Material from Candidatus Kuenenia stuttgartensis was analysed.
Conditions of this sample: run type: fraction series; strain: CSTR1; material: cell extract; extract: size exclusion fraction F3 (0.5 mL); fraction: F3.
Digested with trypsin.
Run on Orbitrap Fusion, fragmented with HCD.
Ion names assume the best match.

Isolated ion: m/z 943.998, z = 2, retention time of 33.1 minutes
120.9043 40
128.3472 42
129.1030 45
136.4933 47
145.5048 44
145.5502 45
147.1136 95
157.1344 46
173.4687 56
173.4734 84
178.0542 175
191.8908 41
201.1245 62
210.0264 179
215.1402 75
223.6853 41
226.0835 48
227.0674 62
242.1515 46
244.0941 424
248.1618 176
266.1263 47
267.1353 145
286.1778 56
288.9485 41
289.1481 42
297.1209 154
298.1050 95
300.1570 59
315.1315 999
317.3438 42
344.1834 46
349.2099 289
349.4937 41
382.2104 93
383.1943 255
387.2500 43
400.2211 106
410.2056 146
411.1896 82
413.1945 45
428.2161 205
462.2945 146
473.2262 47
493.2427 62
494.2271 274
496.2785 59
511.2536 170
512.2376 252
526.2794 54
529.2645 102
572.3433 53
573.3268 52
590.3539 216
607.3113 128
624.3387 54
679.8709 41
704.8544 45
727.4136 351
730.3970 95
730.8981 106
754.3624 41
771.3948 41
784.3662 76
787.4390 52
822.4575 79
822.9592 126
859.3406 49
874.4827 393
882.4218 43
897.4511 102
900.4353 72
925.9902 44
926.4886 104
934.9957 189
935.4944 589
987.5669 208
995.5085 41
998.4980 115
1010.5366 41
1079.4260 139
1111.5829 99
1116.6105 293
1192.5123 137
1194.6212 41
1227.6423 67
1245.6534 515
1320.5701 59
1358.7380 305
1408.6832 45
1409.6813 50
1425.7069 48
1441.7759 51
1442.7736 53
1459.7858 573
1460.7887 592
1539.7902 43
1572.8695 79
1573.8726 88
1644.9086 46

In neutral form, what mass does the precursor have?
Using (m/z − 1.00728) × 2, the mass is 1885.981 Da.

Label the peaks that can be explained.
147.1136 y1+, 248.1618 y2+, 349.2099 y3+, 462.2945 y4+, 590.3539 y5+, 727.4136 y6+, 874.4827 y7+, 987.5669 y8+, 1116.6105 y9+, 1245.6534 y10+, 1358.7380 y11+, 679.8709 y11++, 1459.7858 y12+, 730.3970 y12++, 1572.8695 y13+, 822.4575 y14++, 244.0941 b2+, 315.1315 b3+, 428.2161 b4+, 529.2645 b5+, 771.3948 b7+, 900.4353 b8+, 1425.7069 b12+, 129.1030 y1-H2O+, 572.3433 y5-H2O+, 573.3268 y5-NH3+, 1227.6423 y10-H2O+, 1441.7759 y12-H2O+, 226.0835 b2-H2O+, 227.0674 b2-NH3+, 297.1209 b3-H2O+, 298.1050 b3-NH3+, 410.2056 b4-H2O+, 411.1896 b4-NH3+, 511.2536 b5-H2O+, 512.2376 b5-NH3+, 624.3387 b6-H2O+, 754.3624 b7-NH3+, 882.4218 b8-H2O+, 995.5085 b9-H2O+, 1408.6832 b12-NH3+, 400.2211 a4+, 934.9957 prec-H2O++, 935.4944 prec-NH3++, 215.1402 int. IT, 242.1515 int. QI, 266.1263 int. HQ, 286.1778 int. AIT, 300.1570 int. DAI, 344.1834 int. TLE, 413.1945 int. FHQ, 473.2262 int. TLEE, 526.2794 int. IFHQ, 730.8981 y12++ isotope, 822.9592 y14++ isotope, 1409.6813 b12-NH3+ isotope, 1442.7736 y12-H2O+ isotope, 1460.7887 y12+ isotope, 1573.8726 y13+ isotope

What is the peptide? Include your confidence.
QDAITLEEIFHQITTK
Match confidence: high, 99%

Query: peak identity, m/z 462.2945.
The identity of the m/z 462.2945 peak is y4+: the last 4 residues (ITTK), charge 1+.

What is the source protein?
Putative ABC-type transport system (ATPase component) (KsCSTR_20420, Q1Q2T1, Kuenenia stuttgartiensis), residues 293 to 308.

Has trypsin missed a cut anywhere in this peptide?
There are none.

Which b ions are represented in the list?
b2, b3, b4, b5, b7, b8 and b12.